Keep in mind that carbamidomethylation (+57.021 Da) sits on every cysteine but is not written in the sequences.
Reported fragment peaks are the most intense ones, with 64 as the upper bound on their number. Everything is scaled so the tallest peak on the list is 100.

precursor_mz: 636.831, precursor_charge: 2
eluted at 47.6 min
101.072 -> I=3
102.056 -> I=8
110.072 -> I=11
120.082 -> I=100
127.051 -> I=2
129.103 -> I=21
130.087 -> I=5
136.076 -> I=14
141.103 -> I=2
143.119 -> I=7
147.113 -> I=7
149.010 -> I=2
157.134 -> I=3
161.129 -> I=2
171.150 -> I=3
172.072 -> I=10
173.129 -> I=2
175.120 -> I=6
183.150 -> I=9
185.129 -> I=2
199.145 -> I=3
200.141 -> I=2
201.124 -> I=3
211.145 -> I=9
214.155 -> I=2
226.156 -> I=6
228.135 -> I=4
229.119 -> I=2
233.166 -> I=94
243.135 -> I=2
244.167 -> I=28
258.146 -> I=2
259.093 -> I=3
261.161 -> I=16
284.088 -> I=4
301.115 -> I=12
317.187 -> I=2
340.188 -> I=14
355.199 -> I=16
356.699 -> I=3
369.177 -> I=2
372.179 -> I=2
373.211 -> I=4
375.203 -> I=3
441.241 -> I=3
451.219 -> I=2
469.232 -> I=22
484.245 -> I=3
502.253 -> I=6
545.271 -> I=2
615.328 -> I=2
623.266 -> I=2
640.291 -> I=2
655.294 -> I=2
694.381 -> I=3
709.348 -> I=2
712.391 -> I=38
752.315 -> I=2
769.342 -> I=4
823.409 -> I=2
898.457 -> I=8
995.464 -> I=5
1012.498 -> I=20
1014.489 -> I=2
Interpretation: FINGEPLEEPK
P(correct): 0.99
PTMs: none
Formula: C58H89N13O19
Calculated mass: 1271.6398 Da
Explained intensity: 81%
Bonds covered: 7 of 10
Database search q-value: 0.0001
Source protein: Putative NAD(P) oxidoreductase, FAD-containing subunit (KsCSTR_29670, Q1Q5P1)
Annotation: y1 at 147.113, y2 at 244.167, y3 at 373.211, y4 at 502.253, y6 at 712.391, y6++ at 356.699, y8 at 898.457, y9 at 1012.498, b2 at 261.161, b3 at 375.203, y1-H2O at 129.103, y1-NH3 at 130.087, y2-H2O at 226.156, y3-H2O at 355.199, y4-H2O at 484.245, y6-H2O at 694.381, y9-NH3 at 995.464, a2 at 233.166, NG internal at 172.072, PL-CO internal at 183.150, IN-CO internal at 200.141, PL internal at 211.145, IN internal at 228.135, LE internal at 243.135, EE internal at 259.093, NGE internal at 301.115, EPL internal at 340.188, LEE internal at 372.179, EPLE internal at 469.232, Imm-E at 102.056, Imm-F at 120.082

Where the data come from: Species in the dataset: Candidatus Kuenenia stuttgartensis and Candidatus Brocadia sapporoensis. The sample: material: enrichment culture biomass. The enzyme used for digestion was trypsin. The measurements used Q Exactive as the mass spectrometer and HCD for fragmentation.